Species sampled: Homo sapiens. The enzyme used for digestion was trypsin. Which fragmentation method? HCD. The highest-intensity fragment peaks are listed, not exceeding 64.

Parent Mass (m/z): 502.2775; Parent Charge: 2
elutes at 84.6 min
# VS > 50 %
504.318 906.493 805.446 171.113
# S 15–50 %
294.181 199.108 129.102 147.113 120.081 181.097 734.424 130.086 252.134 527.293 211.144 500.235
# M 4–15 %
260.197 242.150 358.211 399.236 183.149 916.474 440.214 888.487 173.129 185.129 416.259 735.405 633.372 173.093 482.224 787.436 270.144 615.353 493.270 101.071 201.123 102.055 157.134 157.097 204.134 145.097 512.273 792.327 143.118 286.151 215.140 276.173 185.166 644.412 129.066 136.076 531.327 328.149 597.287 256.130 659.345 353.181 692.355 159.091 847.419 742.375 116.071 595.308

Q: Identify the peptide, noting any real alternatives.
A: PTATEPLFK, probability 99%

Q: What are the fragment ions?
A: imm E 102.055; imm F 120.081; y1-H2O+ 129.102; y1-NH3+ 130.086; internal TA-CO 145.097; y1+ 147.113; a2+ 171.113; internal TA 173.093; b2-H2O+ 181.097; internal PL-CO 183.149; b2+ 199.108; internal PL 211.144; a3+ 242.150; b3-H2O+ 252.134; b3+ 270.144; y2-H2O+ 276.173; y2+ 294.181; internal TEP 328.149; b4-H2O+ 353.181; internal PLF 358.211; b5-H2O+ 482.224; precursor-H2O++ 493.270; b5+ 500.235; y4+ 504.318; b6+ 597.287; y5-H2O+ 615.353; b7-H2O+ 692.355; y7-H2O+ 787.436; y7+ 805.446; y8-H2O+ 888.487; y8+ 906.493